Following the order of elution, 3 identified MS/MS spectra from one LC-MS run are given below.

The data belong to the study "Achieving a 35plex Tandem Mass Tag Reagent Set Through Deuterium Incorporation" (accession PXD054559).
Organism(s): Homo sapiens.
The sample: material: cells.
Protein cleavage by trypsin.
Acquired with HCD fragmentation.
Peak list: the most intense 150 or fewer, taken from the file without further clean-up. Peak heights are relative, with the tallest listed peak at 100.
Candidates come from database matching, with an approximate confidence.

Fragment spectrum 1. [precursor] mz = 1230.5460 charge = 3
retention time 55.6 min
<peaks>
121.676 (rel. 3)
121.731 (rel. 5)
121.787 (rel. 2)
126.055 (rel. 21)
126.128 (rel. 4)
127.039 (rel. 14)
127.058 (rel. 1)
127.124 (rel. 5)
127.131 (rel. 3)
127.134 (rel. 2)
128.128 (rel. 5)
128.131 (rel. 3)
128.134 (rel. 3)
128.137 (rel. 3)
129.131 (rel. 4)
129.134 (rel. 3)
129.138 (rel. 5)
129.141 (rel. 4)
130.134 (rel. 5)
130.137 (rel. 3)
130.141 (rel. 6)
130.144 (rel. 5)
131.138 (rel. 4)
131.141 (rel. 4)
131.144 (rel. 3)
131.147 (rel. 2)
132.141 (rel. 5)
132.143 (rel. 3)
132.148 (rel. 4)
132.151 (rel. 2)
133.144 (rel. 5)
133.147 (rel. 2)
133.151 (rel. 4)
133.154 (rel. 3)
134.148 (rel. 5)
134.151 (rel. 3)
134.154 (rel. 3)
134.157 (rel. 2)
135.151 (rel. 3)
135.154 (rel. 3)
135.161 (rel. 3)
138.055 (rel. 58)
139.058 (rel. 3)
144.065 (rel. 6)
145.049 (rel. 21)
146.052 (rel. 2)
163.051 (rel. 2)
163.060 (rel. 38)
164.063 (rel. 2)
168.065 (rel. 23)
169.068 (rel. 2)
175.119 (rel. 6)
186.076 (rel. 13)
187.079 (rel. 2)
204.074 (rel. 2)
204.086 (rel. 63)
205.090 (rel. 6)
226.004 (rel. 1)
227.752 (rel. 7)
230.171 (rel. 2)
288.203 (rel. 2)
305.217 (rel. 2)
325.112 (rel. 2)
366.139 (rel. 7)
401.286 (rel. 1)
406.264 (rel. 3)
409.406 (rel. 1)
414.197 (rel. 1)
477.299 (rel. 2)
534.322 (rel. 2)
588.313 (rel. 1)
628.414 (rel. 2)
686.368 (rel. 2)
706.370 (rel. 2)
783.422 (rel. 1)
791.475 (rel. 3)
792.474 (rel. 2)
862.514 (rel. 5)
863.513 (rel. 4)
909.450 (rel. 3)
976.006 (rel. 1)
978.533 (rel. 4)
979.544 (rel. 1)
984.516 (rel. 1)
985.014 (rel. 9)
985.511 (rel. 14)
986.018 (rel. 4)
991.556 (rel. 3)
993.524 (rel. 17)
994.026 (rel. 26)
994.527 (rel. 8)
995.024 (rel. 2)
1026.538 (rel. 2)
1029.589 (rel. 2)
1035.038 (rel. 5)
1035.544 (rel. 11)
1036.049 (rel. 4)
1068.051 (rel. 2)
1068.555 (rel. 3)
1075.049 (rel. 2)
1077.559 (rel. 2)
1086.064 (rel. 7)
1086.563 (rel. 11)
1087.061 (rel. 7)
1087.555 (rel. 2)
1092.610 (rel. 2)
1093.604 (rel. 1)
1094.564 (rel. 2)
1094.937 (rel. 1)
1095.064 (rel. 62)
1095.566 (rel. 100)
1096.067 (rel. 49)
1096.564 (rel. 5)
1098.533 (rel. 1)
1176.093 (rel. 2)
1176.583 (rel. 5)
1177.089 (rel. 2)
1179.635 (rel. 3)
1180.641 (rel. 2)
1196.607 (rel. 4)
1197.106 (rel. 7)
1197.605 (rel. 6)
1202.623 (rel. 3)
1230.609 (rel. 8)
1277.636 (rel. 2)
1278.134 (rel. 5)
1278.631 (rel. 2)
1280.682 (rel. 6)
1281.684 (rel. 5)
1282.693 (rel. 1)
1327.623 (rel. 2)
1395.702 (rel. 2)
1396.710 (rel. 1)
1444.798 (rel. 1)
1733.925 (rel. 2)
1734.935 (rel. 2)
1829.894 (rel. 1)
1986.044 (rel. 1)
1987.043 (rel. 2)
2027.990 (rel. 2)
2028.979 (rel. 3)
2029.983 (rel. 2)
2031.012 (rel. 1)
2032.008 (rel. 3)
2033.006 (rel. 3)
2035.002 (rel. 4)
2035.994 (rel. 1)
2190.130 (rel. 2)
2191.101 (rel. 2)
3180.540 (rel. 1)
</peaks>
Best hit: (tmtpro)-TAN(HexNAc2Hex8)DTSTEAYNLLLR picked at isotope +1, 0.90
PTMs: a TMTpro tag on the N-terminus and an N-glycan of composition HexNAc2Hex8 on N3; Species: Homo sapiens
Annotated peaks:
Y1++ iso1: 1095.566
HexNAc oxonium: 204.086
Y1++: 1095.064
HexNAc fragment oxonium: 138.055
Y1++ iso2: 1096.067
Y0++ iso1: 994.026
HexNAc-2H2O oxonium: 168.065
Y0++: 993.524
HexNAc-H2O oxonium: 186.076
Y0++ iso2: 994.527
Y2++ iso1: 1197.106
HexHexNAc oxonium: 366.139
y1: 175.119
HexNAc fragment oxonium: 144.065
Y2++ iso2: 1197.605
HexNAc oxonium iso1: 205.090
y11: 1280.682
reporter: 130.141
reporter: 134.148
Y1++ iso3: 1096.564
y11 iso1: 1281.684
reporter: 133.144
reporter: 130.144
reporter: 128.128
reporter: 130.134
reporter: 132.141
y7: 862.514
Y3++ iso1: 1278.134
reporter: 127.124
reporter: 129.138
reporter: 131.141
reporter: 126.128
reporter: 131.138
reporter: 129.141
reporter: 129.131
reporter: 133.151
reporter: 132.148
Y2++: 1196.607
y7 iso1: 863.513
reporter: 130.137
HexNAc fragment oxonium iso1: 139.058
reporter: 128.131
reporter: 135.151
reporter: 135.161
reporter: 134.154
reporter: 129.134
reporter: 134.151
y10: 1179.635
b1: 406.264
reporter: 128.137
reporter: 131.144
y8: 991.556
reporter: 128.134
reporter: 135.154
y6: 791.475
reporter: 127.131
reporter: 133.154
reporter: 132.143
Y0 iso1: 1987.043
b4: 706.370
reporter: 133.147
reporter: 134.157
reporter: 127.134
reporter: 131.147
Y0++ iso3: 995.024
HexNAc-2H2O oxonium iso1: 169.068
b2: 477.299
y9: 1092.610
y10 iso1: 1180.641
y2: 288.203
Y3++: 1277.636
Y3++ iso2: 1278.631
HexNAc-H2O oxonium iso1: 187.079
tag ion: 305.217
y12: 1395.702
y6 iso1: 792.474
reporter: 132.151
y5: 628.414
y11 iso2: 1282.693
y9 iso1: 1093.604
y3: 401.286
y12 iso1: 1396.710
Y0: 1986.044

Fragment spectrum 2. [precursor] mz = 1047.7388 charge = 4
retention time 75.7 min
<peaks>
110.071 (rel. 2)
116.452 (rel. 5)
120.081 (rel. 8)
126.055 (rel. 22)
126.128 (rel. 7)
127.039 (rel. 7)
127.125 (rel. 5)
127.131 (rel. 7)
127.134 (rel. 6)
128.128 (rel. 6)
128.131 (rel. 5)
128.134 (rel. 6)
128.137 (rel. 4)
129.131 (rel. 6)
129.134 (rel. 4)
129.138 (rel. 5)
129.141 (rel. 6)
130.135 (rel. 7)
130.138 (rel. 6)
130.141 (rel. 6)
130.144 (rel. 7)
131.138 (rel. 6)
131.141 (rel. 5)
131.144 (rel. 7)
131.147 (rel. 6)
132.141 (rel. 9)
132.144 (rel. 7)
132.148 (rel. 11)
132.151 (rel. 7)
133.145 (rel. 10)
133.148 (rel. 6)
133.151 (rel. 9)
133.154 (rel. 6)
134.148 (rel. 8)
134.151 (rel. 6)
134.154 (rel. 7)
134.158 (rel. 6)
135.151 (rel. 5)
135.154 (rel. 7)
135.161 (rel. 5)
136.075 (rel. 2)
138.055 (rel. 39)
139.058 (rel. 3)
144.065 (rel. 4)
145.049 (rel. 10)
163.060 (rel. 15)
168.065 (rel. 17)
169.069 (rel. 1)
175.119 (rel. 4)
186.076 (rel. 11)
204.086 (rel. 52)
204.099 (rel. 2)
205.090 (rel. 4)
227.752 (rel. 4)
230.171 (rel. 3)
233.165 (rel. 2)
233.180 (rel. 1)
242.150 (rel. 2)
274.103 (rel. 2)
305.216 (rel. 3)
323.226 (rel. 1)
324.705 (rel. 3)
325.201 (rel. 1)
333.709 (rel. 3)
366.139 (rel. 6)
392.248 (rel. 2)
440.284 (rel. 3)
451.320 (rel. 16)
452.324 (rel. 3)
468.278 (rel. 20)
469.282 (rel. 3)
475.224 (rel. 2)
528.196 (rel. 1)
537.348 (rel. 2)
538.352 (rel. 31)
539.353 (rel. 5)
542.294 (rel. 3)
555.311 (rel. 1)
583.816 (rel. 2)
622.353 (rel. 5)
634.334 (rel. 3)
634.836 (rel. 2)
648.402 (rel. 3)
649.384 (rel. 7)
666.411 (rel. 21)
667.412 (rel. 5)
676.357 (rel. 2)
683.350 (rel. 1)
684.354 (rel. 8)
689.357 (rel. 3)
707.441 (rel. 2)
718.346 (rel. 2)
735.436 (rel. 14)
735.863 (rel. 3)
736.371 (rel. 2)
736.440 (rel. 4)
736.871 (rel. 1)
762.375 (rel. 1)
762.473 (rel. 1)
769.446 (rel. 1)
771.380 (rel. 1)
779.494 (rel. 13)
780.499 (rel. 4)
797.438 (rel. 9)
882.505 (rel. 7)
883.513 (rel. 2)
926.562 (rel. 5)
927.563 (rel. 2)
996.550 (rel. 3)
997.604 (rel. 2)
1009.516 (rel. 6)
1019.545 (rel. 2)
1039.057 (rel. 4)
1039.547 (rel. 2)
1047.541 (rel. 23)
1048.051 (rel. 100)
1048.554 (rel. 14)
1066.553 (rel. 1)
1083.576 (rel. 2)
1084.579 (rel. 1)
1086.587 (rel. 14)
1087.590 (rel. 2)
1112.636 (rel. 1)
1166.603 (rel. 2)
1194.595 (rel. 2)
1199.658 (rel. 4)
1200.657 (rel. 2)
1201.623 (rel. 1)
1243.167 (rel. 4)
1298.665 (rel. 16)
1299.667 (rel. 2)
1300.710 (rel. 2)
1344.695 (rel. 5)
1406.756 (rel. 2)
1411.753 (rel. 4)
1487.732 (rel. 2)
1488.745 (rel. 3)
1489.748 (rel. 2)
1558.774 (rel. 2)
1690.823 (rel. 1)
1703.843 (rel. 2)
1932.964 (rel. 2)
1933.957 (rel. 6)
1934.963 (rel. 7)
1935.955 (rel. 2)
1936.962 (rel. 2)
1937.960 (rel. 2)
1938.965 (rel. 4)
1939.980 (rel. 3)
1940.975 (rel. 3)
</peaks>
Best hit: (tmtpro)-YPGIFN(HexNAc2Hex8)STTSDAFLQSK(tmtpro) picked at isotope +1, 0.90
PTMs: a TMTpro tag on the N-terminus, an N-glycan of composition HexNAc2Hex8 on N6 and a TMTpro tag on K17; Species: Homo sapiens
Annotated peaks:
HexNAc oxonium: 204.086
HexNAc fragment oxonium: 138.055
y2: 538.352
y3: 666.411
b1: 468.278
HexNAc-2H2O oxonium: 168.065
y1: 451.320
b4: 735.436
y4: 779.494
HexNAc-H2O oxonium: 186.076
reporter: 132.148
reporter: 133.145
reporter: 132.141
reporter: 133.151
reporter: 134.148
imm F: 120.081
reporter: 132.144
b5: 882.505
reporter: 130.135
reporter: 131.144
reporter: 126.128
reporter: 134.154
reporter: 130.144
reporter: 132.151
reporter: 127.131
y3-NH3: 649.384
reporter: 135.154
reporter: 129.141
reporter: 128.134
reporter: 133.154
reporter: 128.128
reporter: 134.151
reporter: 134.158
reporter: 133.148
reporter: 130.138
reporter: 127.134
reporter: 130.141
reporter: 129.131
reporter: 131.147
HexHexNAc oxonium: 366.139
reporter: 131.138
b3: 622.353
reporter: 127.125
reporter: 131.141
reporter: 135.161
y2 iso1: 539.353
reporter: 135.151
y3 iso1: 667.412
reporter: 129.138
reporter: 128.131
y5: 926.562
y4 iso1: 780.499
reporter: 129.134
HexNAc fragment oxonium: 144.065
HexNAc oxonium iso1: 205.090
reporter: 128.137
y8: 1199.658
b4 iso1: 736.440
tag ion: 305.216
b11 iso1: 1488.745
y3-H2O++: 324.705
y3-H2O: 648.402
y1 iso1: 452.324
b1 iso1: 469.282
b6: 996.550
a1: 440.284
HexNAc fragment oxonium iso1: 139.058
y3++: 333.709
b7: 1083.576
a4: 707.441
b5 iso1: 883.513
y5 iso1: 927.563
b11 iso2: 1489.748
y8 iso1: 1200.657
b11: 1487.732
y6: 997.604
imm Y: 136.075
b12: 1558.774
internal-LQ: 242.150
y9: 1300.710
internal-SDA: 274.103
b7 iso1: 1084.579
y4-NH3: 762.473
HexNAc-2H2O oxonium iso1: 169.069
b7-NH3: 1066.553
y7: 1112.636
Hex2HexNAc oxonium: 528.196

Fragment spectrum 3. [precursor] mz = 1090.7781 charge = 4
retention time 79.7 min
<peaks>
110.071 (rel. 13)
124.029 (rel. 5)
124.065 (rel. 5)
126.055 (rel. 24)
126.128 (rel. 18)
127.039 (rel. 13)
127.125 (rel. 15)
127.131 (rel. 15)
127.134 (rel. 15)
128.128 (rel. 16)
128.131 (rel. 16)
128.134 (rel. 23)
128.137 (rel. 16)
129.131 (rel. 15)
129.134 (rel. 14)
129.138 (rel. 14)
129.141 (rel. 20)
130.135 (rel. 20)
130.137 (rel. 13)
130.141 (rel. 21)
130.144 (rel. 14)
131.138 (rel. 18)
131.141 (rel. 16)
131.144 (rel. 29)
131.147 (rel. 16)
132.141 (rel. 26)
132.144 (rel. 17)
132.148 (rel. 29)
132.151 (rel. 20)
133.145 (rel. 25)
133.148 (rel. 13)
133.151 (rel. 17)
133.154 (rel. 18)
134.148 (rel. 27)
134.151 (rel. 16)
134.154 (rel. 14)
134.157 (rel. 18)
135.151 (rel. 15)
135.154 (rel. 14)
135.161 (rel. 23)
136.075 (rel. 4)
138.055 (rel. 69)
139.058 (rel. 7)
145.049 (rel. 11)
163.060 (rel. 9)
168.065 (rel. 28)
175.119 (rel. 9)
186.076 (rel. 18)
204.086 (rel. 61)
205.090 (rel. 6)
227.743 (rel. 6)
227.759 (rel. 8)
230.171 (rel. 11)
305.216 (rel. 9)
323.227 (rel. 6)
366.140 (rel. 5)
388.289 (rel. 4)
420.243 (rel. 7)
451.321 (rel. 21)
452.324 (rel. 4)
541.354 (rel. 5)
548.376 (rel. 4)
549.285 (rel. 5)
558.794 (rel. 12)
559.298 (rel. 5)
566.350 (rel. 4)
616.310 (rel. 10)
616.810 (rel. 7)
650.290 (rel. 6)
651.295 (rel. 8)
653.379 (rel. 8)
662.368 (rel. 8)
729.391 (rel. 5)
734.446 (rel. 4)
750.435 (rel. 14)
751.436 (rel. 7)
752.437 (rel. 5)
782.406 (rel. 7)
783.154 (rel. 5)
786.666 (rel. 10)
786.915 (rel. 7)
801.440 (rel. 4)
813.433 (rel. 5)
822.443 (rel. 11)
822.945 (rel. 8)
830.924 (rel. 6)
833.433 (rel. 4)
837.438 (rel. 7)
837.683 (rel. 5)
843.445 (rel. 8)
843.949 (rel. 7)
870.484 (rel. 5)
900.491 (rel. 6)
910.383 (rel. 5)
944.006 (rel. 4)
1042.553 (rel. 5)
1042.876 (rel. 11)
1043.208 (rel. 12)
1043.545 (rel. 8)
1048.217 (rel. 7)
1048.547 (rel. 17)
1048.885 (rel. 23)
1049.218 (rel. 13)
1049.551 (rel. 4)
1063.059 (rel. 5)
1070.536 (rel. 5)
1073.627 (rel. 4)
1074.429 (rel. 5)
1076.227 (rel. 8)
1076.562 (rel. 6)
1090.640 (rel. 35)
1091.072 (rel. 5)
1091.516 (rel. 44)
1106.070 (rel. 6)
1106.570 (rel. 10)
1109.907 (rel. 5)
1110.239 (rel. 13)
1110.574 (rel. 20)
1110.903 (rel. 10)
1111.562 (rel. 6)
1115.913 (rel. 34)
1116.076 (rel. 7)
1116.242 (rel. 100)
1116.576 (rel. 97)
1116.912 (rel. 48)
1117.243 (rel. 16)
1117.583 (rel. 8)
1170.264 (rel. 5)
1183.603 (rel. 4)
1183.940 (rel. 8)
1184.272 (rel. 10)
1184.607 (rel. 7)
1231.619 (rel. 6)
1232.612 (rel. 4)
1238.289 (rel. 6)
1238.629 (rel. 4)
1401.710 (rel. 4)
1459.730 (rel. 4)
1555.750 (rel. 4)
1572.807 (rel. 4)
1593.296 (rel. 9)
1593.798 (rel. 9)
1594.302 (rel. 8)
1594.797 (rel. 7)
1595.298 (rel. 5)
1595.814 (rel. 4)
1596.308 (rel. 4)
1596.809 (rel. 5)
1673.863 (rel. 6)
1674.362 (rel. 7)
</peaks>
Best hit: (tmtpro)-DEIGN(HexNAc2Hex5)VSTSHLLILDDSVEMEIRPR picked at isotope +1, 0.90
PTMs: a TMTpro tag on the N-terminus and an N-glycan of composition HexNAc2Hex5 on N5; Species: Homo sapiens
Annotated peaks:
Y1+++ iso1: 1116.242
Y1+++ iso2: 1116.576
HexNAc fragment oxonium: 138.055
HexNAc oxonium: 204.086
Y1+++ iso3: 1116.912
Y1+++: 1115.913
reporter: 131.144
reporter: 132.148
HexNAc-2H2O oxonium: 168.065
reporter: 134.148
reporter: 132.141
reporter: 133.145
reporter: 128.134
reporter: 135.161
reporter: 130.141
reporter: 132.151
reporter: 130.135
reporter: 129.141
HexNAc-H2O oxonium: 186.076
reporter: 133.154
reporter: 126.128
reporter: 134.157
reporter: 131.138
reporter: 132.144
reporter: 133.151
b17-H2O++: 1048.547
reporter: 131.147
reporter: 134.151
reporter: 131.141
reporter: 128.137
reporter: 128.131
reporter: 128.128
reporter: 127.125
reporter: 129.131
reporter: 127.134
reporter: 135.151
reporter: 127.131
reporter: 135.154
reporter: 129.138
reporter: 129.134
reporter: 134.154
reporter: 130.144
reporter: 133.148
imm H: 110.071
reporter: 130.137
y9++: 558.794
Y2+++ iso2: 1184.272
y10++: 616.310
y19++ iso1: 1106.570
y1: 175.119
tag ion: 305.216
Y2+++ iso1: 1183.940
y14++: 843.445
b3: 662.368
y5-NH3: 653.379
y13++: 786.915
y10++ iso1: 616.810
Y0+++: 1048.217
Y2+++ iso3: 1184.607
y14++ iso1: 843.949
HexNAc fragment oxonium iso1: 139.058
b1: 420.243
HexNAc oxonium iso1: 205.090
y10: 1231.619
y19++: 1106.070
b11++: 729.391
HexHexNAc oxonium: 366.140
y4: 541.354
b2: 549.285
y9++ iso1: 559.298
b5: 833.433
Y2+++: 1183.603
y13: 1572.807
y10 iso1: 1232.612
y6: 801.440
y13-NH3: 1555.750
y12: 1459.730